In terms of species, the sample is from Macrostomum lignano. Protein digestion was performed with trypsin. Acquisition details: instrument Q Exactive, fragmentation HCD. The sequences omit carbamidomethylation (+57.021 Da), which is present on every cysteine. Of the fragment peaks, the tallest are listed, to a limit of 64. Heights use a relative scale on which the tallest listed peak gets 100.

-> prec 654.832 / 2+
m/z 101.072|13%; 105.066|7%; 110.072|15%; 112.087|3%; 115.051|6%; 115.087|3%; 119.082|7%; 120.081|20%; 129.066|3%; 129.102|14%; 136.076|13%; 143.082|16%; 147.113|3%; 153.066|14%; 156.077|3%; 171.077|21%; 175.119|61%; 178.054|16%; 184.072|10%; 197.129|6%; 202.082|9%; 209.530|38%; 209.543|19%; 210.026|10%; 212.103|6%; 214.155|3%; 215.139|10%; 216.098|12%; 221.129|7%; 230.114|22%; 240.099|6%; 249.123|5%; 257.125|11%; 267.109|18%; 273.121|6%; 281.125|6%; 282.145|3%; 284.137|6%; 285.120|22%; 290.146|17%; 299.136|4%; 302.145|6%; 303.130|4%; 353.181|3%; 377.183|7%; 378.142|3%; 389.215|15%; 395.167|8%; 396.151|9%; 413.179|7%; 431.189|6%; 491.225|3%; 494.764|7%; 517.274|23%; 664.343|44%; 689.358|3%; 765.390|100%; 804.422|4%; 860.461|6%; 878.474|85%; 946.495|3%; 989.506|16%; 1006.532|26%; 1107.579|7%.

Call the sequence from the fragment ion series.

In neutral form, the 2+ precursor at m/z 654.832 has a mass of 1307.649 Da.

The y series goes from the C-terminus, and its starting value is water plus a proton (19.018):
y1 175.119: +156.101 = R
y2 290.146: +115.027 = D
y3 389.215: +99.069 = V
y4 517.274: +128.059 = Q
y5 664.343: +147.069 = F
y6 765.390: +101.047 = T
y7 878.474: +113.084 = L/I
y8 1006.532: +128.058 = Q
y9 1107.579: +101.047 = T
From the last y ion up to MH+: 201.08 = a gap consistent with N + S

In the b series, reading runs from the N-terminus and begins at a proton (1.007):
b? 115.051: +114.044 = possibly N, or G + G
b? 202.082: +87.031 = S
b? 303.130: +101.048 = T
b? 431.189: +128.059 = Q

So far the sequence reads <114.044>STQLTFQVDR, with masses in place of the unread parts. Each L may be isoleucine.

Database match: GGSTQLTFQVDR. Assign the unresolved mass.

The gap of 114.044 is GG, calculated 114.043.
Peptide mass: 1307.647 Da (calculated).

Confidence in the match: 99%
Matched peaks: y1 +R 175.119, y2 +D 290.146, y3 +V 389.215, y4 +Q 517.274, y5 +F 664.343, y6 +T 765.390, y7 +L 878.474, y8 +Q 1006.532, y9 +T 1107.579, b2 +GG 115.051, b3 +S 202.082, b4 +T 303.130, b5 +Q 431.189, y2-NH3 273.121, y7-H2O 860.461, y8-NH3 989.506, y8-H2O²⁺ 494.764, b3-H2O 184.072, b4-H2O 285.120, b5-H2O 413.179, int(LT-H2O) 197.129, int(TQ-H2O) 212.103, int(LT) 215.139, int(TF-CO) 221.129, int(TQ) 230.114, int(TF) 249.123, int(TFQ) 377.183, Q immonium 101.072, R-NH3 immonium 112.087, F immonium 120.081